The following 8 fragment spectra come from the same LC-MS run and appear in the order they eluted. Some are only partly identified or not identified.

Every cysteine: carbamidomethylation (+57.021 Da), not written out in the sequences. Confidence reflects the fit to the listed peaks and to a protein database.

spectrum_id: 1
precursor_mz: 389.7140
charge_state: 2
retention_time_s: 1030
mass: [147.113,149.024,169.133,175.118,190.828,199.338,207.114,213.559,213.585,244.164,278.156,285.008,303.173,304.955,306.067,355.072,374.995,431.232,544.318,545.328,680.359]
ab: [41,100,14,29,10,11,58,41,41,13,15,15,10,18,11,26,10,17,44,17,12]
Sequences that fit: unknown
Neutral mass: 777.413 Da

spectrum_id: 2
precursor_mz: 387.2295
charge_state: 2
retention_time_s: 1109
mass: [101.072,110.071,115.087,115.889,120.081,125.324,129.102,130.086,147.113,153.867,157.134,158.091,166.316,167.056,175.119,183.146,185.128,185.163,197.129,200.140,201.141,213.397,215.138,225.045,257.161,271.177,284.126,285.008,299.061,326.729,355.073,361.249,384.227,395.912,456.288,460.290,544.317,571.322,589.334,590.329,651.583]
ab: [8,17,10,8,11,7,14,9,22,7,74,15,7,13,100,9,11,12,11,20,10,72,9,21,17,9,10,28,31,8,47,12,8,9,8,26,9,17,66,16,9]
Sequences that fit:
1. AIETAIR (40%)
2. other (60%)
Neutral mass: 772.444 Da
Labelled peaks: 157.134: a2, 158.091: y1-NH3, 175.119: y1, 185.128: b2, 271.177: y2-NH3, 460.290: y4, 571.322: y5-H2O, 589.334: y5

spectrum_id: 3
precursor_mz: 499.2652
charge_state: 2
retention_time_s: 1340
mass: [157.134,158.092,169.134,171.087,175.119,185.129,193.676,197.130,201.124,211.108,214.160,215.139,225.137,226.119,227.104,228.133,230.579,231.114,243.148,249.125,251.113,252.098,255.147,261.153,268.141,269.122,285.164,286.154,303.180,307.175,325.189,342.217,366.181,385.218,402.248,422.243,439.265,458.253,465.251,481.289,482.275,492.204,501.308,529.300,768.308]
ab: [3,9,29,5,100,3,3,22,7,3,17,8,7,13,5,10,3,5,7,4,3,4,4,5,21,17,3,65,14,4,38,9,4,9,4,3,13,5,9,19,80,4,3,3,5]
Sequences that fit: no confident match
Neutral mass: 996.516 Da

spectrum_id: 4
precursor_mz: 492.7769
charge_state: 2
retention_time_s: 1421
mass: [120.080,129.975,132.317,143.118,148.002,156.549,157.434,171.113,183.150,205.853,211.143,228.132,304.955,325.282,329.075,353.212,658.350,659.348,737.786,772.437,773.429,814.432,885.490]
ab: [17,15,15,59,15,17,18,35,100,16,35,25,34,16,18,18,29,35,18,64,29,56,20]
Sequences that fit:
1. AVGVSPGELR (55%)
2. other (45%)
Neutral mass: 983.539 Da
Labelled peaks: 143.118: a2, 171.113: b2, 228.132: b3, 658.350: y6, 814.432: y8

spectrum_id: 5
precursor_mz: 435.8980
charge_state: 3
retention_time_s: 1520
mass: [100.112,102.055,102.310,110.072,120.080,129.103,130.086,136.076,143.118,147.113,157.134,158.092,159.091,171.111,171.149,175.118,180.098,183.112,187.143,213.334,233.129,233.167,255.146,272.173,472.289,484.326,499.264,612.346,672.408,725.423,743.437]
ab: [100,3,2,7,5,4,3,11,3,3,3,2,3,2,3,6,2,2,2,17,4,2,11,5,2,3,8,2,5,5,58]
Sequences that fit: unknown
Neutral mass: 1304.672 Da

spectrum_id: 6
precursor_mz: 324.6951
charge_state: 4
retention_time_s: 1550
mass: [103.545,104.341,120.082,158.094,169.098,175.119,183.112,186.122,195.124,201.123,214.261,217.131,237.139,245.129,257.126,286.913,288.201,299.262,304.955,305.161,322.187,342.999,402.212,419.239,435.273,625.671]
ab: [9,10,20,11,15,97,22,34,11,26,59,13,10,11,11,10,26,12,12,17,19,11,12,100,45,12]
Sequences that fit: unassigned
Neutral mass: 1294.751 Da

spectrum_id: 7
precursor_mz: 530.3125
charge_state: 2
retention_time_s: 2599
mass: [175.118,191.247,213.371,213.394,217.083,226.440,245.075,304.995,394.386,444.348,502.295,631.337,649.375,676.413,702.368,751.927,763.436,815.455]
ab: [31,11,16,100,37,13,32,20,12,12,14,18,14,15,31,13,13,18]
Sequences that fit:
1. ITPVFVEVR (75%)
2. other (25%)
Neutral mass: 1058.610 Da
Labelled peaks: 175.118: y1, 502.295: y4, 649.375: y5

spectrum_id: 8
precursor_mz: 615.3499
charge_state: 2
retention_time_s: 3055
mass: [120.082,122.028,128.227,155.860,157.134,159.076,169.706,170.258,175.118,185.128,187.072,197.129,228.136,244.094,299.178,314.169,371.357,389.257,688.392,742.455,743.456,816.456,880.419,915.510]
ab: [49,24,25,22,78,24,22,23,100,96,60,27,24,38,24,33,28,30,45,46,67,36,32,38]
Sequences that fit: no reliable match
Neutral mass: 1228.685 Da

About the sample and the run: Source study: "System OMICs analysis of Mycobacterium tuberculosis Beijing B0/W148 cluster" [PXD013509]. Origin (species): Mycobacterium tuberculosis. Cells grown statically in Middlebrook 7H9 with OADC, bead-beating lysis, SDS/DTT, 1D SDS-PAGE, in-gel trypsin digestion (fractionated or total load), C18 cleanup; nano-LC C18 with Q Exactive HF, data-dependent top-25 HCD. Sample details: material: cells; medium: Middlebrook 7H9 with OADC; extract: whole-cell lysate, in-gel trypsin digest. Proteolytic enzyme: trypsin.